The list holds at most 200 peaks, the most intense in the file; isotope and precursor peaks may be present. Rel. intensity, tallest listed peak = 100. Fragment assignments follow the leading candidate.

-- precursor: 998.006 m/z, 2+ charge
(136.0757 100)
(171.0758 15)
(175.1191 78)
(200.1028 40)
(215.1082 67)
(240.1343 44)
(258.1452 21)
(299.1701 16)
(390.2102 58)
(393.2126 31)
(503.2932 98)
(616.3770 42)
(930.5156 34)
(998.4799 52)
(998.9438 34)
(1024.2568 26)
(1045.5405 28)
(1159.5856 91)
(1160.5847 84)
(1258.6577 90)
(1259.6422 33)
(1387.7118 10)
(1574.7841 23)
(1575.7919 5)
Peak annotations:
136.0757	imm Y
175.1191	y1
240.1343	b3-H2O
258.1452	b3
390.2102	y3
503.2932	y4
616.3770	y5
930.5156	y7
1045.5405	y8
1159.5856	y9
1160.5847	y9 13C
1258.6577	y10
1574.7841	y13
1575.7919	y13 13C
Proposed peptide: ISGYSTQVNDQWILTNR 99%
Elemental formula: C87H135N25O29
Monoisotopic mass: 1993.9858 Da
Explained intensity: 71%
Cleavages seen: 10 of 16
Observed mass: 1993.997 Da

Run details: Cleavage enzyme: trypsin. The instrument was Q Exactive.